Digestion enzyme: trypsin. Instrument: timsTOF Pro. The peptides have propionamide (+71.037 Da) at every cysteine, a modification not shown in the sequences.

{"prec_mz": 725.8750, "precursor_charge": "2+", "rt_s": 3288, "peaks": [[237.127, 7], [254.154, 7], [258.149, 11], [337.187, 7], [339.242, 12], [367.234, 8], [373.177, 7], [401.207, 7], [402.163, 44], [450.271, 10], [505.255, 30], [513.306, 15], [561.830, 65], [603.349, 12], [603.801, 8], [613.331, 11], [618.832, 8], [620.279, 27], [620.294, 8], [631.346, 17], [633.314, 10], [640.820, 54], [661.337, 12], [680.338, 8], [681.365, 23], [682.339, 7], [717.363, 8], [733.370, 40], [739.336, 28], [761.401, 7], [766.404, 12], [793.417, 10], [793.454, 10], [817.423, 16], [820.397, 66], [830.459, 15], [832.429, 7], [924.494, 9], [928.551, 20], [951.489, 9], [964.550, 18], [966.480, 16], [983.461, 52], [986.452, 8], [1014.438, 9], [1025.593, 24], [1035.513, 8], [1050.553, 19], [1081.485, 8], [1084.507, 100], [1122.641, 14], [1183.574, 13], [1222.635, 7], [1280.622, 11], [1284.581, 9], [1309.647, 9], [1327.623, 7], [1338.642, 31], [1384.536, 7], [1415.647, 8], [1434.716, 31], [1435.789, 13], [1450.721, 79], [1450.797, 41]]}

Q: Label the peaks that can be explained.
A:
y4 505.255
y5 620.279
y6 733.370
y7 820.397
y8 983.461
y9 1084.507
y10 1183.574
y11 1280.622
y11^2 640.820
b4 367.234
b6 631.346
b5-18 450.271
b6-18 613.331
precursor-17^2 717.363

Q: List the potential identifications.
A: IGPVTYSIDGCVR (confidence 99%)
Likely also present: KVEEVVYDLSIR (2+, m/z 725.41): y5 603.349, y6 766.404, y8 964.550, y10 1222.635